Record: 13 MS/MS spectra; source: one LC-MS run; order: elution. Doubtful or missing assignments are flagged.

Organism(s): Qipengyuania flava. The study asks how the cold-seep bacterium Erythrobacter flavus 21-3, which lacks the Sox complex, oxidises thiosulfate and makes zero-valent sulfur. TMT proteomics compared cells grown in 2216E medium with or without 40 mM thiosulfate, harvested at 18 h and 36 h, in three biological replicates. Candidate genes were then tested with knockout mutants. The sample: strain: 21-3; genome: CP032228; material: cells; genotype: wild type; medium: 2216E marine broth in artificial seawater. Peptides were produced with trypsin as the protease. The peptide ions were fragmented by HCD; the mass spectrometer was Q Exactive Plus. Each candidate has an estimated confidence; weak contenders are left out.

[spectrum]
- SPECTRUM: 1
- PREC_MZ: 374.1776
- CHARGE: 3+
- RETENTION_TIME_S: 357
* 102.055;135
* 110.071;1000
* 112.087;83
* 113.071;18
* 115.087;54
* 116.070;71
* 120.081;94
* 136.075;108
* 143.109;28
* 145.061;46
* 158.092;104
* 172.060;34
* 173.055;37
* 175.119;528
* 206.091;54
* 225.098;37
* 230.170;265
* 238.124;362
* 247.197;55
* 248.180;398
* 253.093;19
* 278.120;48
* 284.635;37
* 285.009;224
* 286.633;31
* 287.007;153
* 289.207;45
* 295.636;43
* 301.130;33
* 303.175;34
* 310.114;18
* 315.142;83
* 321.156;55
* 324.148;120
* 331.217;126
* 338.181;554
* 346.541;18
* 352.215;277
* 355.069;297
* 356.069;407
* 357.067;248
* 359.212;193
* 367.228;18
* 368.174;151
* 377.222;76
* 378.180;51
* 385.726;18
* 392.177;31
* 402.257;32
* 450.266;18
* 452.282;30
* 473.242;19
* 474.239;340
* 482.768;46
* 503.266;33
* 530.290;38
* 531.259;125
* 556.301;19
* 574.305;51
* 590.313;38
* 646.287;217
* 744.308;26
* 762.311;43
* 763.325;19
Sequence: (tmt)-EN(deam)GDHYR - 99%
Cleavages seen: 6 of 6
Stretches of unproven order: none
Interpreted peaks:
102.055: immonium E
110.071: immonium H
112.087: immonium R-NH3
136.075: immonium Y
145.061: N(deam)G-CO internal
158.092: y1-NH3
173.055: N(deam)G internal
175.119: y1
225.098: DH-CO internal
230.170: intact tag
238.124: y3++
253.093: DH internal
286.633: y4-H2O++
295.636: y4++
301.130: HY internal
310.114: GDH internal
315.142: y5-H2O++
321.156: y2-NH3
324.148: y5++
331.217: a1
338.181: y2
359.212: b1
368.174: parent-H2O+++
392.177: b5++
474.239: b2
503.266: a3
531.259: b3
646.287: b4
744.308: y6-H2O
762.311: y6

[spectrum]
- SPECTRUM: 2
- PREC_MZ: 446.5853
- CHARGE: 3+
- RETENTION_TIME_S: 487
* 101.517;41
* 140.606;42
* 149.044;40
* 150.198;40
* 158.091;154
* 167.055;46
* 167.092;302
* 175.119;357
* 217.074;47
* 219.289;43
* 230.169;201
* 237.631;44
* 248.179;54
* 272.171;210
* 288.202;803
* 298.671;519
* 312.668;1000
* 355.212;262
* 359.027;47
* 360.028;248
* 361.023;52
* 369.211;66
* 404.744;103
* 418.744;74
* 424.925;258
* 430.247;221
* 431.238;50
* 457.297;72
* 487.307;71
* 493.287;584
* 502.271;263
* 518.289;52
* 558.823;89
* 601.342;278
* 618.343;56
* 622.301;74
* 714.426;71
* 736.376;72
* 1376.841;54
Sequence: (tmt)-EAH(cam)IVAQAGR - 75%; alternatively other - 25%
Interpreted peaks:
158.091: y1-NH3
175.119: y1
230.169: intact tag
312.668: b3++
369.211: b4++
418.744: b5++
430.247: b2
431.238: y4
502.271: y5
518.289: b7++
601.342: y6
714.426: y7

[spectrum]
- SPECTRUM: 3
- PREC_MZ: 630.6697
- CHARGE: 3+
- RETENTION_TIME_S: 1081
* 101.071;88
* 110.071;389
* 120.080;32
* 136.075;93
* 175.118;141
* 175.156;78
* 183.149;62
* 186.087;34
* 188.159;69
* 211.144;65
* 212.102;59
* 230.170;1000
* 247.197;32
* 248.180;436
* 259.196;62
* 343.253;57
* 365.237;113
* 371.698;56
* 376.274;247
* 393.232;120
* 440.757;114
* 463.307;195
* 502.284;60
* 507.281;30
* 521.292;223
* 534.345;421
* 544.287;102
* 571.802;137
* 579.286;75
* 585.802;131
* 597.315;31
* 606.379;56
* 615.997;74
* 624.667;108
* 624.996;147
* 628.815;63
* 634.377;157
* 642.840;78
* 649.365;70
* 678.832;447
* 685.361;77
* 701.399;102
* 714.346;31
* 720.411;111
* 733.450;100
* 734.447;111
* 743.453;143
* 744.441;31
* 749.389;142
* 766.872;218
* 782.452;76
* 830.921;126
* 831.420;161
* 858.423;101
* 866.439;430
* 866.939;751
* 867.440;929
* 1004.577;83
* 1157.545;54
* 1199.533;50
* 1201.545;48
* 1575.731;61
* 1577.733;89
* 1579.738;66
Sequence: (tmt)-YQIVGQTEADASK(tmt) plus a sodium ion in place of a proton (+21.982 Da), site not determined - 90%
Protein match: Transcription elongation factor GreA (greA, A0A222EUU8)
Interpreted peaks:
101.071: immonium Q
136.075: immonium Y
230.170: intact tag
365.237: a1
376.274: y1
393.232: b1
463.307: y2
521.292: b2
534.345: y3
579.286: y9++
606.379: a3
624.667: parent-H2O+++
624.996: parent-NH3+++
628.815: y10++
634.377: b3
649.365: y4
685.361: y11++
720.411: y5
733.450: b4
749.389: y12++
1157.545: y9

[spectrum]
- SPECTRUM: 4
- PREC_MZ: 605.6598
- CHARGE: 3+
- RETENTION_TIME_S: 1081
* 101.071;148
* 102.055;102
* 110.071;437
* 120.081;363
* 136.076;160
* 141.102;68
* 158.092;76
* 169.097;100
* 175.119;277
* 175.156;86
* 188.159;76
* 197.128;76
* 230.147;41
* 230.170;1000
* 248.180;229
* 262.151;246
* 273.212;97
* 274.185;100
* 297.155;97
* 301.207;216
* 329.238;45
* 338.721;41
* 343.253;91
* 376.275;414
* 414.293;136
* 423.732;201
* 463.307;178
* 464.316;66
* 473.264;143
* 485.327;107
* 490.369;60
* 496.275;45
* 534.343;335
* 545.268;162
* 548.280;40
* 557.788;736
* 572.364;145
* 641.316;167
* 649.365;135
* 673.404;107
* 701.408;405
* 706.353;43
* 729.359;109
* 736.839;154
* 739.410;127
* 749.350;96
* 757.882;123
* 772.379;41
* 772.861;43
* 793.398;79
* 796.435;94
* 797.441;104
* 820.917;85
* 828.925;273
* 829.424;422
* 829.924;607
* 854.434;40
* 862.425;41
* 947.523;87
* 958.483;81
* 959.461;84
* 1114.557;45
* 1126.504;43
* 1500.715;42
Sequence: no confident match

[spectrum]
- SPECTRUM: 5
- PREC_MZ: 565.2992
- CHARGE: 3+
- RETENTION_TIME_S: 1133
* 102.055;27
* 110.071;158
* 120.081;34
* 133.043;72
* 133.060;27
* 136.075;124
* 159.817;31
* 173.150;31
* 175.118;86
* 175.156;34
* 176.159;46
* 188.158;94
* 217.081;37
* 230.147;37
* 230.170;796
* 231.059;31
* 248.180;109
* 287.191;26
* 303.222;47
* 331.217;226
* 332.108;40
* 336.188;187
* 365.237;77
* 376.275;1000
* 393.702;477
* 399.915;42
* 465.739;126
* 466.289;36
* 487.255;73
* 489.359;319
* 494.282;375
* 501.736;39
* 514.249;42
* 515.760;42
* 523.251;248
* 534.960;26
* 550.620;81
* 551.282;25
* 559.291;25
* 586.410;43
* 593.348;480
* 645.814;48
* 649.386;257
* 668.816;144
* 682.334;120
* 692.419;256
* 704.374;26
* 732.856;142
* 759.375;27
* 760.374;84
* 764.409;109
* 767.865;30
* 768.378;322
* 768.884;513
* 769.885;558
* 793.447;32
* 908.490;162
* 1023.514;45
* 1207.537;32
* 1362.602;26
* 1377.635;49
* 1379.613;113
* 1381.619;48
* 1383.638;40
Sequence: (tmt)-TYVVTDDC(cam)IK(tmt) with a sodium ion in place of a proton (+21.982 Da) (unlocalised) - 90%
Protein match: Ferredoxin (D0Y83_02865, A0A222ERF9)
Interpreted peaks:
133.043: immonium C(cam)
136.075: immonium Y
217.081: TD internal
230.170: intact tag
303.222: a1
331.217: b1
376.275: y1
393.702: y4++
466.289: a2
489.359: y2
494.282: b2
501.736: y6++
551.282: y7++
559.291: parent-H2O+++
593.348: b3
649.386: y3
682.334: y9++
692.419: b4
768.378: y4-H2O
908.490: b6

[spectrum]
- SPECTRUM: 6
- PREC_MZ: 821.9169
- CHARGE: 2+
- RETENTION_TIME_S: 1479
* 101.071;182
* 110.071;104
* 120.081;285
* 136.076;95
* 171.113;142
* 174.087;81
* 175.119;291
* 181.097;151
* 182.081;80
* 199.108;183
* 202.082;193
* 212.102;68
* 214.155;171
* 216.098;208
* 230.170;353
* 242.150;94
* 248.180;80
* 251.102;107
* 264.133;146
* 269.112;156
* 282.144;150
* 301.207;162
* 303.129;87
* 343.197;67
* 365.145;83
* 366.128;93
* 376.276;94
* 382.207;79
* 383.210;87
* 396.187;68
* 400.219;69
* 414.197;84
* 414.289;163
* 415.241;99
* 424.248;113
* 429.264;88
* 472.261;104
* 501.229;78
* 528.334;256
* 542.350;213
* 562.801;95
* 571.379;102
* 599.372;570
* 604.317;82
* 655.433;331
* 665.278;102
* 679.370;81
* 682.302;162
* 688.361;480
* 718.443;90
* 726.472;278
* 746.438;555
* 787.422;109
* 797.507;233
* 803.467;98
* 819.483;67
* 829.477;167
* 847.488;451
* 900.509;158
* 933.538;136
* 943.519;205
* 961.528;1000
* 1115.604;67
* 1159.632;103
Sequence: (tmt)-ALNAFTNPTTNSY - 99%
Cleavages seen: 10 of 12
Stretches of unproven order: P8-T9, T10-N11
Interpreted peaks:
120.081: immonium F
136.076: immonium Y
171.113: PT-CO internal
174.087: NS-CO internal
181.097: PT-H2O internal
182.081: y1
199.108: PT internal
202.082: NS internal
212.102: NP internal
216.098: TN internal
230.170: intact tag
251.102: y2-H2O
269.112: y2
301.207: b1
303.129: TNS internal
365.145: y3-H2O
366.128: y3-NH3
414.197: TNPT internal
414.289: b2
501.229: PTTNS internal
528.334: b3
571.379: a4
599.372: b4
665.278: y6-NH3
682.302: y6
718.443: a5
746.438: b5
829.477: b6-H2O
847.488: b6
933.538: a7
943.519: b7-H2O
961.528: b7
1159.632: b9

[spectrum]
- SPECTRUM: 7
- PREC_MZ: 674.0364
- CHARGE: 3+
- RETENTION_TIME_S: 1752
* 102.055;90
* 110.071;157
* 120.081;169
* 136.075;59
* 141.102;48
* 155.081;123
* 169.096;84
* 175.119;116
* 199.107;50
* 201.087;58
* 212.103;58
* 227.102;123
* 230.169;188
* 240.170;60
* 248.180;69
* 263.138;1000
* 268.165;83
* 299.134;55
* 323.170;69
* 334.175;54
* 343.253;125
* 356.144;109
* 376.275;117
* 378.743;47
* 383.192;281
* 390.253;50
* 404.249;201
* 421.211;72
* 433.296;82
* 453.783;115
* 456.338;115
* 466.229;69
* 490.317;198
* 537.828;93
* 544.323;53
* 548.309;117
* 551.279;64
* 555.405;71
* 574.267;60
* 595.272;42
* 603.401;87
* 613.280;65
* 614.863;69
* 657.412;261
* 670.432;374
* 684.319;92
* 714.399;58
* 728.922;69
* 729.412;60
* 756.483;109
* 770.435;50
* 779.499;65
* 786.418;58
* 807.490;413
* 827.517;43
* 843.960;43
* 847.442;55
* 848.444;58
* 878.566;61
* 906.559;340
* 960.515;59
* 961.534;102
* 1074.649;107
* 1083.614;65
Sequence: (tmt)-LIVDHVPAPGLDTEAPF - 99%
Cleavages seen: 11 of 16
Protein match: Large ribosomal subunit assembly factor BipA (typA, A0A3T1CKK6)
Stretches of unproven order: P7-A8, P9-G10, L11-D12, T13-E14, P16-F17
Interpreted peaks:
102.055: immonium E
110.071: immonium H
120.081: immonium F
141.102: PA-CO internal
155.081: PG internal
169.096: PA internal
201.087: EA internal
230.169: intact tag
263.138: y2
268.165: VPA internal
323.170: PAPG internal
334.175: y3
343.253: b1
383.192: PGLD internal
404.249: b5++
453.783: b6++
456.338: b2
537.828: b8++
551.279: PAPGLD internal
555.405: b3
613.280: PGLDTE internal
614.863: b10++
670.432: b4
728.922: b12++
770.435: b13-H2O++
779.499: a5
807.490: b5
843.960: b14++
878.566: a6
906.559: b6
1074.649: b8

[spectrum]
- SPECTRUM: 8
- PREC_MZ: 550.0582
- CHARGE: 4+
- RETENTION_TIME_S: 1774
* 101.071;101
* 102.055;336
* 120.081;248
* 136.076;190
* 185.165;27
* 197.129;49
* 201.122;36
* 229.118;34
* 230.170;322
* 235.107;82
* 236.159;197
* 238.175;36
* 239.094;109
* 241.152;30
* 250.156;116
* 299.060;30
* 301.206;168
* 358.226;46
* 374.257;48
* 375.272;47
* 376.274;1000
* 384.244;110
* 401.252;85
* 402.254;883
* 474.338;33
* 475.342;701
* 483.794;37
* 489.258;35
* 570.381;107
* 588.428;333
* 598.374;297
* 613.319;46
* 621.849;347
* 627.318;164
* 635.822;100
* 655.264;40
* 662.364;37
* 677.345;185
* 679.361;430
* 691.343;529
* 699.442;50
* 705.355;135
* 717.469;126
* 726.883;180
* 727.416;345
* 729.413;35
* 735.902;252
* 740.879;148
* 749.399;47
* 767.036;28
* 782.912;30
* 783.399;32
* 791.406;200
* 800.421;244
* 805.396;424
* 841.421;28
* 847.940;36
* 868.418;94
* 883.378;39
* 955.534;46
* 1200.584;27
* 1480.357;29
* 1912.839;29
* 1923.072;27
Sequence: (tmt)-ATPVELDFEQVELVK(tmt), carrying a sodium ion in place of a proton (+21.982 Da) at an undetermined site - 90%
Protein match: Transcription termination/antitermination protein NusG (nusG, A0A222EX79)
Interpreted peaks:
101.071: immonium Q
102.055: immonium E
120.081: immonium F
197.129: PV internal
201.122: VE-CO internal
229.118: VE internal
230.170: intact tag
238.175: y2++
301.206: b1
374.257: a2
376.274: y1
384.244: b2-H2O
402.254: b2
475.342: y2
570.381: a4
588.428: y3
598.374: b4
621.849: y8++
679.361: y9++
717.469: y4
727.416: b5
735.902: y10++
800.421: y11++
955.534: b7

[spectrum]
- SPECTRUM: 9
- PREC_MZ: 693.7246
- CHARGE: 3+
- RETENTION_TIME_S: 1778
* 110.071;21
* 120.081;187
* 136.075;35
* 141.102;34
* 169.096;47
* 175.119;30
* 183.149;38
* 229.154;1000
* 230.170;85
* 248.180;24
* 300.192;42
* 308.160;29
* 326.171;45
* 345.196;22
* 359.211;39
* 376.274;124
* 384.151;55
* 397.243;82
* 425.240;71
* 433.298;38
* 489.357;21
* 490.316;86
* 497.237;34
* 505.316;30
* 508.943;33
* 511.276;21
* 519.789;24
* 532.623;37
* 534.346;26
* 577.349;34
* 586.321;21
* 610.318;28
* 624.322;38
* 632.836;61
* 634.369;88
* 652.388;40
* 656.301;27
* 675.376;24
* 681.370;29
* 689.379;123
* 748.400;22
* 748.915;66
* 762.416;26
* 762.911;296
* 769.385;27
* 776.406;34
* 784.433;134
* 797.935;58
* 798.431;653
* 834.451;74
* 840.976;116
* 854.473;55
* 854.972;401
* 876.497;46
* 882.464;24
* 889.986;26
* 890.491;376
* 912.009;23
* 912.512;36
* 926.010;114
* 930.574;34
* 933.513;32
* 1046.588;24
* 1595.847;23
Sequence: (tmt)-EC(cam)HILRPELFALAAPL - 99%
Cleavages seen: 12 of 15
Stretches of unproven order: C2-H3, P7-E8, P15-L16
Interpreted peaks:
110.071: immonium H
120.081: immonium F
141.102: AP-CO internal
169.096: AP internal
229.154: y2
230.170: intact tag
300.192: y3
359.211: b1
511.276: b6-NH3++
519.789: b6++
624.322: b8-NH3++
632.836: b8++
656.301: b3
689.379: b9++
762.911: b10++
769.385: b4
798.431: b11++
854.473: a5
854.972: b12++
882.464: b5
890.491: b13++
926.010: b14++
1595.847: b11

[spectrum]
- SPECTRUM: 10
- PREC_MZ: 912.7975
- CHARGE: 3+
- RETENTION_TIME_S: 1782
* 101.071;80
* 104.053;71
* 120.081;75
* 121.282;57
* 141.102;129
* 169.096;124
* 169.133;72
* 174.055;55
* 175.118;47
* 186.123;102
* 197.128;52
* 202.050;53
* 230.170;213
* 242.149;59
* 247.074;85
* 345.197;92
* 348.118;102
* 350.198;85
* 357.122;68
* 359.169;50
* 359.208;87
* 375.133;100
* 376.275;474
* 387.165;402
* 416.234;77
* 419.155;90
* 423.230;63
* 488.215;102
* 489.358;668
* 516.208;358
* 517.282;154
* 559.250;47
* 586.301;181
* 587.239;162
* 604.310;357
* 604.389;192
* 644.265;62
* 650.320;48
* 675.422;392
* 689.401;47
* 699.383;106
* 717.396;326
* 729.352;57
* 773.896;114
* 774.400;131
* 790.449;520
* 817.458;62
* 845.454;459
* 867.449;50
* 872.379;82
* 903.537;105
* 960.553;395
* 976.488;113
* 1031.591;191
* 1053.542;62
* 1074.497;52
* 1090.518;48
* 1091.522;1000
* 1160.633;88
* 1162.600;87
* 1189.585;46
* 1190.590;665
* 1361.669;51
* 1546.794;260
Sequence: (tmt)-DATSLQMDVPTWEAGLDADLK(tmt) via the M+2 peak - 90%
Cleavages seen: 18 of 20
Protein match: Glutamyl-tRNA(Gln) amidotransferase subunit A (gatA, A0A3T1CGQ9)
Stretches of unproven order: P10-W12
Interpreted peaks:
101.071: immonium Q
104.053: immonium M
169.133: VP-CO internal
197.128: VP internal
230.170: intact tag
242.149: LQ internal
247.074: MD internal
345.197: b1
375.133: QMD internal
376.275: y1
387.165: WEA internal
416.234: b2
488.215: LQMD internal
489.358: y2
517.282: b3
586.301: b4-H2O
604.310: b4
604.389: y3
675.422: y4
689.401: a5
699.383: b5-H2O
717.396: b5
790.449: y5
817.458: a6
845.454: b6
903.537: y6
960.553: y7
976.488: b7
1031.591: y8
1074.497: b8-NH3
1091.522: b8
1160.633: y9
1162.600: a9
1190.590: b9

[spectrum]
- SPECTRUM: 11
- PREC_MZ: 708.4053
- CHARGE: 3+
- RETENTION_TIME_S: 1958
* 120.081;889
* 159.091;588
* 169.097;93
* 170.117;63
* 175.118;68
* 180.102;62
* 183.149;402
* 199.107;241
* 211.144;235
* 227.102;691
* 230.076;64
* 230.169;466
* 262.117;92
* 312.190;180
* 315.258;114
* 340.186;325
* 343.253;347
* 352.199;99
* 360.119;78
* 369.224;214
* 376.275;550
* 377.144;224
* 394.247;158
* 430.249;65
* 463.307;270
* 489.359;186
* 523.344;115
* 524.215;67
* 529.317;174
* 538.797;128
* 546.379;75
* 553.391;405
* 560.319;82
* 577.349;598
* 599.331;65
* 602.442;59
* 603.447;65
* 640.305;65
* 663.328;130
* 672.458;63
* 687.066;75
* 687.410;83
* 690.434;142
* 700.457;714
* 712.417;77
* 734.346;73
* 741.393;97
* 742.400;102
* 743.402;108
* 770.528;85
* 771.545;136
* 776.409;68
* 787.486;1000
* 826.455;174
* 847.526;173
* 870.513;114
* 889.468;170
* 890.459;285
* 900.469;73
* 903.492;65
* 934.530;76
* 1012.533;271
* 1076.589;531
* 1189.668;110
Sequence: (tmt)-LPLFFNDLM(ox)PLNSK(tmt) - 99%
Cleavages seen: 11 of 13
Protein match: Multidrug transporter (D0Y83_12385, A0A3T1CJI1)
Stretches of unproven order: P2-L3, N6-D7
Interpreted peaks:
120.081: immonium F
183.149: PL-CO internal
211.144: PL internal
230.076: ND internal
230.169: intact tag
262.117: FN internal
315.258: a1
343.253: b1
376.275: y1
377.144: FND internal
394.247: y5++
463.307: y2
524.215: FFND internal
553.391: b3
560.319: y3-NH3
577.349: y3
687.066: parent-CH4SO+++
690.434: y4
700.457: b4
734.346: PLFFND internal
787.486: y5
847.526: b5
934.530: y6
1076.589: b7

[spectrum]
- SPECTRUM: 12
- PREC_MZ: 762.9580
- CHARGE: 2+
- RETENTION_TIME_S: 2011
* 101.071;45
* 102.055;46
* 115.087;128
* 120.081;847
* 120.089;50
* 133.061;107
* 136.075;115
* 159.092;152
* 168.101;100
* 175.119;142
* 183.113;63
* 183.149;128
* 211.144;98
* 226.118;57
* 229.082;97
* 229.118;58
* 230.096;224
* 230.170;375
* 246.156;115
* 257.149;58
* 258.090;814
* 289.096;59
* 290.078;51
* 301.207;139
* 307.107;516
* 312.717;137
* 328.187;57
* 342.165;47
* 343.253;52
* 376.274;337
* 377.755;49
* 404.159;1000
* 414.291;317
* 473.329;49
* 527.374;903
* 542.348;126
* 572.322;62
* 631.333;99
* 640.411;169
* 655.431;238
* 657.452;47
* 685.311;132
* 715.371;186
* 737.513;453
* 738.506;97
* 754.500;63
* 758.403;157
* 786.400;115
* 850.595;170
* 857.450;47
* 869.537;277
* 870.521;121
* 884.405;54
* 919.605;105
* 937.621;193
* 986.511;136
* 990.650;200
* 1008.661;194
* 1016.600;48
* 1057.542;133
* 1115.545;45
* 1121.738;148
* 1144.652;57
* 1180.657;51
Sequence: (tmt)-ALLPLISALPC(cam)Q - 90%
Cleavages seen: 9 of 11
Protein match: ATP-binding protein (D0Y83_00160, A0A5P6N7F3)
Stretches of unproven order: P4-L5, C11-Q12
Interpreted peaks:
101.071: immonium Q
230.170: intact tag
289.096: y2-H2O
290.078: y2-NH3
301.207: b1
307.107: y2
404.159: y3
414.291: b2
527.374: b3
737.513: b5
850.595: b6
937.621: b7
990.650: b8-H2O
1008.661: b8
1121.738: b9

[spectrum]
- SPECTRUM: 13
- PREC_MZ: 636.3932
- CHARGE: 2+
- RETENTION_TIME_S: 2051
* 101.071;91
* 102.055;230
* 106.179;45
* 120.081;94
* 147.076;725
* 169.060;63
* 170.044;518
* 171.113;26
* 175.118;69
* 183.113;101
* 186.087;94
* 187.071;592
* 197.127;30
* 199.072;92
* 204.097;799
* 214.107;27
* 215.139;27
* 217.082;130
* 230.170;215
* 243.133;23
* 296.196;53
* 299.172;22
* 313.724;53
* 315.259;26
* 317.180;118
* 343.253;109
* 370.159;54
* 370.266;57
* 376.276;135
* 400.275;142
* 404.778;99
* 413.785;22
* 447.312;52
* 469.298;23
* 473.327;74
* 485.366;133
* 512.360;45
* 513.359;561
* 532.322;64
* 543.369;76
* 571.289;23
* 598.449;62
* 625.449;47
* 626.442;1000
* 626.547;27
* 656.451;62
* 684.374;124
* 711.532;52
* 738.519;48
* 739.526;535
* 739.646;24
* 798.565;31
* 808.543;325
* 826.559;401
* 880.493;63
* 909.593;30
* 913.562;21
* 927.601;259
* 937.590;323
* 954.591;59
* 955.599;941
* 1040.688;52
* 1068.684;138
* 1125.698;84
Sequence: (tmt)-LGLLLSEIGQ - 99%
Cleavages seen: 9 of 9
Protein match: Trigger factor (tig, A0A5P6NCR0)
Stretches of unproven order: none
Interpreted peaks:
101.071: immonium Q
102.055: immonium E
147.076: y1
171.113: GL internal
186.087: y2-H2O
187.071: y2-NH3
199.072: SE-H2O internal
204.097: y2
215.139: EI-CO internal
217.082: SE internal
230.170: intact tag
243.133: EI internal
299.172: y3-H2O
315.259: a1
317.180: y3
343.253: b1
400.275: b2
485.366: a3
513.359: b3
598.449: a4
626.442: b4
711.532: a5
739.526: b5
798.565: a6
808.543: b6-H2O
826.559: b6
927.601: a7
937.590: b7-H2O
955.599: b7
1040.688: a8
1068.684: b8
1125.698: b9